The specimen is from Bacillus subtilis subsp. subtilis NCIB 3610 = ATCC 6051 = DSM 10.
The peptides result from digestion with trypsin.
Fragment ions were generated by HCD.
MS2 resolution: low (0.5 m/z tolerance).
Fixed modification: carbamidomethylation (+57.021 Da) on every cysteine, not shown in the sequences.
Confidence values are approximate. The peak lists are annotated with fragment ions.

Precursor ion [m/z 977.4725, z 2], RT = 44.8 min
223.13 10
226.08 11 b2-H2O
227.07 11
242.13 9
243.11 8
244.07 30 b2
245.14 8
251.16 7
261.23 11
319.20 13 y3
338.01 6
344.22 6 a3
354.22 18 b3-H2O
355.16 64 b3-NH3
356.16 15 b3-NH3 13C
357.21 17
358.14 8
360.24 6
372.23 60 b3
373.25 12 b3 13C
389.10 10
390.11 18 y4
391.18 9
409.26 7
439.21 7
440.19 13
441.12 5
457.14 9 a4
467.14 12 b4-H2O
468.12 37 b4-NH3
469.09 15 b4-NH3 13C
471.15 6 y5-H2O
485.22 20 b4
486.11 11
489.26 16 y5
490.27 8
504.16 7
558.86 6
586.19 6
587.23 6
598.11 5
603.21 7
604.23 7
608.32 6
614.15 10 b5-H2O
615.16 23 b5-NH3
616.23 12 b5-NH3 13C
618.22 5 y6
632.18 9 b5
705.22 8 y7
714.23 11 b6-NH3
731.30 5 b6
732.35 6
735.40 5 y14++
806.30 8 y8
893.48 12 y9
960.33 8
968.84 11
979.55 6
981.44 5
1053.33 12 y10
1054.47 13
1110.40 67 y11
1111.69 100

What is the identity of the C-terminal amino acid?
R, that is, arginine.

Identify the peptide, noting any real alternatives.
#1 QDQLFVLGCSTSEVAGSR: secure, 99%

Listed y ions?
y3, y4, y5, y6, y7, y8, y9, y10, y11 and y14.

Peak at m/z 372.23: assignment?
The peak at m/z 372.23 comes from b3, that is, the first 3 residues (QDQ), charge 1+.

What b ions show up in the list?
b2, b3, b4, b5 and b6.